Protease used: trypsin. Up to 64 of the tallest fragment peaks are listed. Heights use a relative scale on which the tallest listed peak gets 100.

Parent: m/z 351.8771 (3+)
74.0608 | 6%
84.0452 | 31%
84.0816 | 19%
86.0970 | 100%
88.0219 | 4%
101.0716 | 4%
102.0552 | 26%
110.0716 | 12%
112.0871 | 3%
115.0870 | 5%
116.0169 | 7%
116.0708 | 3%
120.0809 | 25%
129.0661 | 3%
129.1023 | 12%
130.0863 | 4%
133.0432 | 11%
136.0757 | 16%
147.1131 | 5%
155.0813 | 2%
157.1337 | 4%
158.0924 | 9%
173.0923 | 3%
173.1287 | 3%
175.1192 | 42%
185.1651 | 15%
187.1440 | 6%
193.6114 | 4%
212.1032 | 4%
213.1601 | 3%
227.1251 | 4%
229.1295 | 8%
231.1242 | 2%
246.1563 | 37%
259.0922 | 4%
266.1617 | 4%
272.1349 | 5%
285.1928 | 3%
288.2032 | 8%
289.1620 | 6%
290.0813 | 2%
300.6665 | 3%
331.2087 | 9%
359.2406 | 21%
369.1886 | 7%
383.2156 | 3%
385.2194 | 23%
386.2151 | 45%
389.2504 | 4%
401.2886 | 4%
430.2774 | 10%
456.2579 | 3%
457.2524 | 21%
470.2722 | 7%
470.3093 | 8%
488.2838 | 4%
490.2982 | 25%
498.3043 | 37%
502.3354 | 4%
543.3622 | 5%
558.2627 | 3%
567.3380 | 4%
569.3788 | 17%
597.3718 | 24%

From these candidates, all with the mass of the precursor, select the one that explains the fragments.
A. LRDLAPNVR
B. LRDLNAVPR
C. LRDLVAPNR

The answer is C, LRDLVAPNR.

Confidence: almost certain
Peak assignments: 175.1192 (y1), 289.1620 (y2), 386.2151 (y3), 193.6114 (y3++), 457.2524 (y4), 229.1295 (y4++), 385.2194 (b3), 498.3043 (b4), 597.3718 (b5), 158.0924 (y1-NH3), 272.1349 (y2-NH3), 369.1886 (y3-NH3), 470.3093 (a4), 569.3788 (a5), 185.1651 (int LV-CO), 212.1032 (int PN), 213.1601 (int LV), 86.0970 (imm. L/I), 112.0871 (imm. R-NH3)